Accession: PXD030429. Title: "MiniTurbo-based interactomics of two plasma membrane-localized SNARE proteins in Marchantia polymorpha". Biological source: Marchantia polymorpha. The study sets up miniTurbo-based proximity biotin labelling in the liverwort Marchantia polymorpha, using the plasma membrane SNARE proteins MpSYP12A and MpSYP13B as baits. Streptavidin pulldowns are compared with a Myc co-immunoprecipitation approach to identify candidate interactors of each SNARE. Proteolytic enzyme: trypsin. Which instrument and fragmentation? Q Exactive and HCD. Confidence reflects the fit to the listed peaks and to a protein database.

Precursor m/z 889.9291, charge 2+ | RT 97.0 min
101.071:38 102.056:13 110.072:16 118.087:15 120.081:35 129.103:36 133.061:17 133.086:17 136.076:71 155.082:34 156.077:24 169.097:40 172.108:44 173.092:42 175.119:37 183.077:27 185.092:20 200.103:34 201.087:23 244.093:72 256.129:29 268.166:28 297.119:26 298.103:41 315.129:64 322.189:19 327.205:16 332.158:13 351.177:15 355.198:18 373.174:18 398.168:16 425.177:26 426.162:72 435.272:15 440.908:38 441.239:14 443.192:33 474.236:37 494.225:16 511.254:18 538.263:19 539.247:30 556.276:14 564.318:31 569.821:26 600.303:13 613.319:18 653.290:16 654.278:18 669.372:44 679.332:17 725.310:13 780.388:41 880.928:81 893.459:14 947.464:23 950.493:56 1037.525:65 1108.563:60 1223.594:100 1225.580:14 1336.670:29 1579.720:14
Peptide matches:
#1 QADQIDASGITDEIFR | 0.99
Molecular formula: C75H119N21O29 | Monoisotopic mass: 1777.8483 Da | Precursor error: -2.6 ppm | Share of listed intensity explained: 60% | Cleavages seen: 13 of 15 | Observed mass: 1777.844 Da
What each peak is: a1 at 101.07 | immonium E at 102.06 | immonium F at 120.08 | a2 at 172.11 | y1 at 175.12 | b2-NH3 at 183.08 | b2 at 200.10 | DQ internal at 244.09 | b3-H2O at 297.12 | b3-NH3 at 298.10 | b3 at 315.13 | y2 at 322.19 | b4-H2O at 425.18 | b4-NH3 at 426.16 | y3 at 435.27 | b4 at 443.19 | b5-H2O at 538.26 | b5-NH3 at 539.25 | b5 at 556.28 | y4 at 564.32 | b6-H2O at 653.29 | b6-NH3 at 654.28 | y5 at 679.33 | b7-NH3 at 725.31 | y6 at 780.39 | precursor-H2O++ at 880.93 | y8 at 950.49 | y9 at 1037.53 | y10 at 1108.56 | y11 at 1223.59 | y12 at 1336.67